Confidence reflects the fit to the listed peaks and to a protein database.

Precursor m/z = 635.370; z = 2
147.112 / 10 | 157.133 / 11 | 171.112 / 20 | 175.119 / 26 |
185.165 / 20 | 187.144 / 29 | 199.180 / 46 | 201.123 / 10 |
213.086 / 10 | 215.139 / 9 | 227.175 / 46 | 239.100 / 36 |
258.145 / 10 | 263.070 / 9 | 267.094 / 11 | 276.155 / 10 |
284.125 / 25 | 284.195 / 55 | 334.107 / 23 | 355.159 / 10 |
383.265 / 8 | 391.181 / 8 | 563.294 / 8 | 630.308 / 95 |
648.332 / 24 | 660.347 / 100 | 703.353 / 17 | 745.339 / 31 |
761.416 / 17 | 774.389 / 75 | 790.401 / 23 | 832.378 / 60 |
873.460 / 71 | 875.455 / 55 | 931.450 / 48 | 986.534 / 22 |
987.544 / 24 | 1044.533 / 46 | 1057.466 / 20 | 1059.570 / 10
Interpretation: GLIIVNPPYGAR [99%]
PTMs: none
Elemental formula: C59H96N16O15
Matched intensity: 34%
Observed mass: 1268.725 Da
Peak annotations:
b2: 171.11
y1: 175.12
b3: 284.20
y5: 563.29
y6: 660.35
y7: 774.39
y8: 873.46
y9: 986.53
y9 M+1: 987.54
Probable co-eluting peptide: DPALNLSGTLDR, charge 2, m/z 636.33; its peaks: b2 213.09, b3 284.13, y6 648.33, y7 761.42, y8 875.46

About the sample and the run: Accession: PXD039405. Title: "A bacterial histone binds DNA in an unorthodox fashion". Enzyme used for proteolysis: trypsin. These are HCD spectra.